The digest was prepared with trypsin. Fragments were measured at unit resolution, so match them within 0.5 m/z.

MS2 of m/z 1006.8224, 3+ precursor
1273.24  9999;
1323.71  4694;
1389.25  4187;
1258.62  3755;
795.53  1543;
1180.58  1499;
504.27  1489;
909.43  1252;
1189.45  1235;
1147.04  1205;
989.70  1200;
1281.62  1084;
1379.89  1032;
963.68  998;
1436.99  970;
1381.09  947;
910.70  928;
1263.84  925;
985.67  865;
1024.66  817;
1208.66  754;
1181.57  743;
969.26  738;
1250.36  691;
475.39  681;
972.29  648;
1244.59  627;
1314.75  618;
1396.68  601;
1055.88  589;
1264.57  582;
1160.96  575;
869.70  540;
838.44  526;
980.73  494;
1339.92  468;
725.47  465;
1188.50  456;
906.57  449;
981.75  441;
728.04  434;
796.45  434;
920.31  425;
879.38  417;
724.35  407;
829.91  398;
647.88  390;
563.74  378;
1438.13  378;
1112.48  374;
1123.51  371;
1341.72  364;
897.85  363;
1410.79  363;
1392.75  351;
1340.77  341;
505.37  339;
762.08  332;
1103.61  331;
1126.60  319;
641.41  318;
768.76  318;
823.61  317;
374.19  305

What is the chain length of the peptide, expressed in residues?
It has 27 residues.

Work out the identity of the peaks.
504.27 y4 | 795.53 y7 +PGH | 909.43 y8 +N | 1024.66 y9 +D | 1123.51 y10 +V | 1281.62 y12 +TG | 762.08 y14^2+ +IQ | 963.68 y17^2+ +DQC(cam) | 374.19 b3 +NKM | 475.39 b4 +T | 879.38 b8 | 1208.66 b11 +TLD | 869.70 b15^2+ | 1112.48 b20^2+ | 1160.96 b21^2+ +P | 1189.45 b22^2+ +G | 1436.99 b26^2+ | 1263.84 y23-18^2+ or y12-18 | 1379.89 y25-18^2+ or b25^2+ | 505.37 y4 isotope | 796.45 y7 isotope

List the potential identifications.
* NKMTPSGYTLDQC(cam)IQTGVDNPGHPFIK, probability 0.99

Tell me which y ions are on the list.
y4, y7, y8, y9, y10, y12, y14 and y17.